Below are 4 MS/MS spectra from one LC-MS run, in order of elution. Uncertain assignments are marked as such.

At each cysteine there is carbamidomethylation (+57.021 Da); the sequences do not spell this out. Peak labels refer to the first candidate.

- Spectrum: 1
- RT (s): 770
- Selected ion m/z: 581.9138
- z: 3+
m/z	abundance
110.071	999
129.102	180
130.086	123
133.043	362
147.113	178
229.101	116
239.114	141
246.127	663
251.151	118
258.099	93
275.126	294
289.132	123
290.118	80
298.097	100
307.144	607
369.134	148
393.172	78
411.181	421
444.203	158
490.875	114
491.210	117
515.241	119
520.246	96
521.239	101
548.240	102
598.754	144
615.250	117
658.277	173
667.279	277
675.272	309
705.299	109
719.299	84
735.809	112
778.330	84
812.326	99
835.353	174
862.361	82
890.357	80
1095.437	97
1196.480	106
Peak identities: 147.11 -> y1 +K | 307.14 -> y2 +C | 444.20 -> y3 +H | 515.24 -> y4 +A | 675.27 -> y5 +C | 812.33 -> y6 +H | 1095.44 -> y9 +EGP | 598.75 -> y10^2+ +T | 667.28 -> y11^2+ +H | 735.81 -> y12^2+ +H | 490.88 -> y12^3+ | 411.18 -> b3 +CLH | 548.24 -> b4 +H | 778.33 -> b6 +TE | 835.35 -> b7 +G | 615.25 -> b10^2+ +PHC | 719.30 -> b12^2+ +AH | 129.10 -> y1-H2O | 130.09 -> y1-NH3 | 289.13 -> y2-H2O | 290.12 -> y2-NH3 | 658.28 -> y11-H2O^2+ | 393.17 -> b3-H2O | 133.04 -> a1 | 246.13 -> a2 | 520.25 -> a4 | 239.11 -> int HT | 251.15 -> int LH | 275.13 -> int HH | 298.10 -> int HC | 369.13 -> int HCA | 110.07 -> immonium H | 491.21 -> y12^3+ isotope
Best match: CLHHTEGPHCAHCK
Assignment confidence: 99%
Molecular formula: C70H106N26O21S3
Theoretical neutral mass: 1742.7188 Da
Explained intensity: 91%
Cleavages seen: 12 of 13

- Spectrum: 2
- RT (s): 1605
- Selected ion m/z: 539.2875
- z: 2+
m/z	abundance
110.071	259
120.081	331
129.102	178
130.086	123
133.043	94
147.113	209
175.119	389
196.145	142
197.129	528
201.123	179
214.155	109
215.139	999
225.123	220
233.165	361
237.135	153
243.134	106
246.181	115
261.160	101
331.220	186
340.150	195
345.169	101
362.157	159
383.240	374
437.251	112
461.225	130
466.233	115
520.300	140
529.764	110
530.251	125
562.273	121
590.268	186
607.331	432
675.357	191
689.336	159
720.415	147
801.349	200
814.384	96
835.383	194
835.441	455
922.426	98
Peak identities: 147.11 -> y1 +K | 246.18 -> y2 +V | 383.24 -> y3 +H | 520.30 -> y4 +H | 607.33 -> y5 +S | 720.42 -> y6 +I | 835.44 -> y7 +D | 243.13 -> b2 +EI | 466.23 -> b8^2+ | 129.10 -> y1-H2O | 130.09 -> y1-NH3 | 225.12 -> b2-H2O | 340.15 -> b3-H2O | 814.38 -> b7-H2O | 215.14 -> a2 | 201.12 -> int IS | 237.14 -> int HV | 362.16 -> int SHH | 461.23 -> int SHHV | 110.07 -> immonium H
Best match: EIDISHHVK
Assignment confidence: 99%
Molecular formula: C47H76N14O15
Theoretical neutral mass: 1076.5615 Da
Explained intensity: 55%
Cleavages seen: 7 of 8

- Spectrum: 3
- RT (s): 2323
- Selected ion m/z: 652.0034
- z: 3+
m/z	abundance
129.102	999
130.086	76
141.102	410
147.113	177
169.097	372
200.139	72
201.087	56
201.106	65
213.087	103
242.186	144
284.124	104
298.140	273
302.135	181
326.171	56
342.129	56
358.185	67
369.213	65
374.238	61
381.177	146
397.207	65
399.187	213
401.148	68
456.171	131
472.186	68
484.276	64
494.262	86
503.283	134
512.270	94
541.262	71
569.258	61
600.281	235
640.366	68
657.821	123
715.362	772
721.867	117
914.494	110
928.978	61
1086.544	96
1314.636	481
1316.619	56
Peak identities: 147.11 -> y1 +K | 374.24 -> y3 +NL | 503.28 -> y4 +E | 715.36 -> y6 +PD | 358.19 -> y6^2+ | 914.49 -> y8 +AK | 1086.54 -> y10 +GN(deam) | 1314.64 -> y12 +PM | 657.82 -> y12^2+ | 721.87 -> y13^2+ +K | 928.98 -> y17^2+ | 169.10 -> b2 +PA | 298.14 -> b3 +E | 399.19 -> b4 +T | 512.27 -> b5 +L | 640.37 -> b6 +K | 369.21 -> b7^2+ +P | 129.10 -> y1-H2O | 130.09 -> y1-NH3 | 242.19 -> y2-H2O | 381.18 -> b4-H2O | 494.26 -> b5-H2O | 141.10 -> a2 | 484.28 -> a5 | 200.14 -> int AK | 201.09 -> int AE | 213.09 -> int PD | 284.12 -> int AET-H2O | 302.14 -> int AET | 342.13 -> int PDE | 401.15 -> int PMGN(deam) | 456.17 -> int PDEN | 472.19 -> int PMGN(deam)A | 569.26 -> int PDENL | 600.28 -> int PMGN(deam)AK
Best match: PAETLKPMGN(deam)AKPDENLK
Assignment confidence: 99%
Molecular formula: C84H140N22O29S
Theoretical neutral mass: 1952.9877 Da
Explained intensity: 95%
Cleavages seen: 13 of 17

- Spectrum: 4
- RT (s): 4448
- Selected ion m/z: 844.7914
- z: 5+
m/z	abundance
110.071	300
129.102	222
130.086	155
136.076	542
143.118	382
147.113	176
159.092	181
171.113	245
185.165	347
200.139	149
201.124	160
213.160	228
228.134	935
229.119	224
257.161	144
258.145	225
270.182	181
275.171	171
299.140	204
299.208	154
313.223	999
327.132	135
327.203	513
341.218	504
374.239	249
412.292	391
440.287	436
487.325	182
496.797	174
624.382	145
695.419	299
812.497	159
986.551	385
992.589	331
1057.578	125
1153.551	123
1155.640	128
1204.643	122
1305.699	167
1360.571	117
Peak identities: 147.11 -> y1 +K | 275.17 -> y2 +Q | 374.24 -> y3 +V | 487.33 -> y4 +L | 624.38 -> y5 +H | 695.42 -> y6 +A | 992.59 -> y9 +PSI | 496.80 -> y9^2+ | 1155.64 -> y10 +Y | 129.10 -> y1-H2O | 130.09 -> y1-NH3 | 257.16 -> y2-H2O | 258.15 -> y2-NH3 | 228.13 -> int GGI | 270.18 -> int GIV | 327.13 -> int PND | 327.20 -> int GGIV | 341.22 -> int LVQ | 110.07 -> immonium H | 136.08 -> immonium Y
Best match: (ac)-LGGIVLPNDGQCHLENNMYTMSHYYDYPSIAHLVQK
Assignment confidence: 60%

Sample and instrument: The specimen is from Homo sapiens. Conditions of this sample: clinical group: histologically normal; time: adult; material: urinary bladder; extract: basic reversed-phase peptide fractionation; method: basic reversed-phase fractionation, LTQ Orbitrap Elite; fraction: 01. Proteins were subjected to digestion with trypsin. Acquired with HCD fragmentation.